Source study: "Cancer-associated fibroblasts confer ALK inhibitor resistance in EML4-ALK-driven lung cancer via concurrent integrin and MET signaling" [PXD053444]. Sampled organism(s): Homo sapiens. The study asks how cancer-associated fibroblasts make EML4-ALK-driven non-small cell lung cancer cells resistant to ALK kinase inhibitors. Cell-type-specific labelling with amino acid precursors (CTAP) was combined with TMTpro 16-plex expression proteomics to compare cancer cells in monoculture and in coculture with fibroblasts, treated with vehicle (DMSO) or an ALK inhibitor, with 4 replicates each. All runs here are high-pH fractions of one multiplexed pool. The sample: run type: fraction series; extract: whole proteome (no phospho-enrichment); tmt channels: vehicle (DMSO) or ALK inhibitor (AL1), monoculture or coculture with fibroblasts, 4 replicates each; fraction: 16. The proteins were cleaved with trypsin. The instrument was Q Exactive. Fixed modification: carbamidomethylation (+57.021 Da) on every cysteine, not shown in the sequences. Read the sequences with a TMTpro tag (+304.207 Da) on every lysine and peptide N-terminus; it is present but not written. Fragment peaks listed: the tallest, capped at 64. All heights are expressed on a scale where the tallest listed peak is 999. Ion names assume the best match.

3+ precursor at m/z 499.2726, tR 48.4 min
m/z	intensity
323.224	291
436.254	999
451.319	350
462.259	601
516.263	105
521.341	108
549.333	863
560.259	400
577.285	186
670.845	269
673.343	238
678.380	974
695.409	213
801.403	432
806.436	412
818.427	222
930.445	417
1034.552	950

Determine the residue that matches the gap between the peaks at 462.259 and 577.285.
With a residue mass of 115.027, aspartate (D) matches the gap of 115.026.

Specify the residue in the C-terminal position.
R, arginine.

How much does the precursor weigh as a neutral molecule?
1494.796 Da. Working: subtract the proton mass 1.00728 from the m/z, then multiply by 3.

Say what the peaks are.
- y3 +MRR, 462.259
- y4 +D, 577.285
- y6 +QL, 818.427
- b1 +M, 436.254
- b2 +L, 549.333
- b3 +E, 678.380
- b4 +Q, 806.436
- b6 +LD, 1034.552
- y4-17, 560.259
- y5-17, 673.343
- y6-17, 801.403
- y7-17, 930.445
- a2, 521.341

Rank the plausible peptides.
- MLEQLDMRR 99%

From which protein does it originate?
ATP-dependent RNA helicase DDX39A (DDX39A, O00148), residues 200 to 208; number of other genes with the same peptide: 1.

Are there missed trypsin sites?
Missed after R8; count 1.

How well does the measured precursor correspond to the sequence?
Theoretical m/z 499.2730; mass error -0.8 ppm.